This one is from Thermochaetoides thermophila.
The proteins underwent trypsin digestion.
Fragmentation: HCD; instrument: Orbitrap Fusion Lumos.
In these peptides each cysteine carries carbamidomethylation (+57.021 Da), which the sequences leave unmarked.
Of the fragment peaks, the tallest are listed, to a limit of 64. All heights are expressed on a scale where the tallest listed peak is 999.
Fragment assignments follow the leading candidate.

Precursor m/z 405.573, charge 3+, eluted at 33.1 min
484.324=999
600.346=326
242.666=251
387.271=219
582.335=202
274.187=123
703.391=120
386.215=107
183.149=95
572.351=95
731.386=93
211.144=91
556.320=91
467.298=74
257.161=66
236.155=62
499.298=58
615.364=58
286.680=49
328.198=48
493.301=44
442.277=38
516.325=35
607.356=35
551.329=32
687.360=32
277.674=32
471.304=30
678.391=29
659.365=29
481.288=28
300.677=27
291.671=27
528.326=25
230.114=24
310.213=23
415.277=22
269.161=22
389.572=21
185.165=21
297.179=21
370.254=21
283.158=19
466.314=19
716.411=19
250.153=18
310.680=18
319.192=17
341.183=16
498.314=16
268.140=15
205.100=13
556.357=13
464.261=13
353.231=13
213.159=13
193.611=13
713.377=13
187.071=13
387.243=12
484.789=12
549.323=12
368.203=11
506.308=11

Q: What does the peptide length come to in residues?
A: 10 residues long.

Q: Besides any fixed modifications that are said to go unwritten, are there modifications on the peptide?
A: Nope.

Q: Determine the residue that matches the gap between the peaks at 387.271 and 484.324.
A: The gap equals 97.053 and corresponds to proline (P), which has a residue mass of 97.053.

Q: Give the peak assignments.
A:
274.187,y2
387.271,y3
484.324,y4
242.666,y4^2
615.364,y5
716.411,y6
493.301,y8^2
230.114,b2
386.215,b3
193.611,b3^2
499.298,b4
250.153,b4^2
600.346,b5
300.677,b5^2
731.386,b6
257.161,y2-NH3
466.314,y4-H2O
467.298,y4-NH3
484.789,y8-NH3^2
368.203,b3-H2O
481.288,b4-H2O
582.335,b5-H2O
291.671,b5-H2O^2
713.377,b6-H2O
471.304,a4
572.351,a5
703.391,a6
183.149,int(PL-CO)
185.165,int(LV-CO)
211.144,int(PL)
213.159,int(LV)
310.213,int(PLV)

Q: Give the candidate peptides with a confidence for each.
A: TQRLTMPLVR (secure, 99%)

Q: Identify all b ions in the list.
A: b2, b3, b4, b5 and b6.